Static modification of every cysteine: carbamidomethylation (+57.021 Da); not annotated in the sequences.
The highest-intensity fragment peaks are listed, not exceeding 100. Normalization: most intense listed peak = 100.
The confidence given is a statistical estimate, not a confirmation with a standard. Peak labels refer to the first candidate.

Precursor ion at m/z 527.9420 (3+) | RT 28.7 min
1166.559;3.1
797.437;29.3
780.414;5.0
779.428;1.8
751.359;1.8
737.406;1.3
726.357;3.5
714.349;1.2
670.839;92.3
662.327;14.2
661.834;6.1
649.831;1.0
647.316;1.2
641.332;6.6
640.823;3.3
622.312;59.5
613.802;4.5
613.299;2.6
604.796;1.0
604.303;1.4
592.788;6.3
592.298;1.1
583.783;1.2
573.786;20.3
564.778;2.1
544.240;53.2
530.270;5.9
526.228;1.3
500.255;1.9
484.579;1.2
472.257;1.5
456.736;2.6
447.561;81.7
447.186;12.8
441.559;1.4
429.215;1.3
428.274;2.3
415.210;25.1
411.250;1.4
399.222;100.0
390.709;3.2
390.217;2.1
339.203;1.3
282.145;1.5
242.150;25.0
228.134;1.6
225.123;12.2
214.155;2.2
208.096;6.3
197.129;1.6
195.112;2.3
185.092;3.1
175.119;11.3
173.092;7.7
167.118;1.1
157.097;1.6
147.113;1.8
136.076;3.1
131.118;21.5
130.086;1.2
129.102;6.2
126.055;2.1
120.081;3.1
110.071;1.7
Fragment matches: 175.119 y1 | 428.274 y3 | 797.437 y7 | 399.222 y7(2+) | 456.736 y8(2+) | 530.270 y9(2+) | 573.786 y10(2+) | 622.312 y11(2+) | 415.210 y11(3+) | 670.839 y12(2+) | 447.561 y12(3+) | 242.150 b2 | 339.203 b3 | 411.250 y3-17 | 779.428 y7-18 | 780.414 y7-17 | 390.217 y7-18(2+) | 390.709 y7-17(2+) | 564.778 y10-18(2+) | 613.802 y11-17(2+) | 661.834 y12-18(2+) | 662.327 y12-17(2+) | 726.357 y13-17(2+) | 225.123 b2-17 | 214.155 a2 | 157.097 int PS-28 | 167.118 int PP-28 | 185.092 int PS | 195.112 int PP | 282.145 int PPS | 429.215 int PPSF | 447.186 int PSFD | 544.240 int PPSFD | 120.081 immonium F
Proposed peptide: LQPPSFDPSGQPRR
Posterior probability: 99%
Modifications: none
Formula: C69H108N22O21
Theoretical neutral mass: 1580.8059 Da
Backbone bonds with an ion: 8 of 13
Neutral mass: 1580.804 Da

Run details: The sample: run type: standard. The fragments were produced by HCD. Sample: chemically synthesised peptides.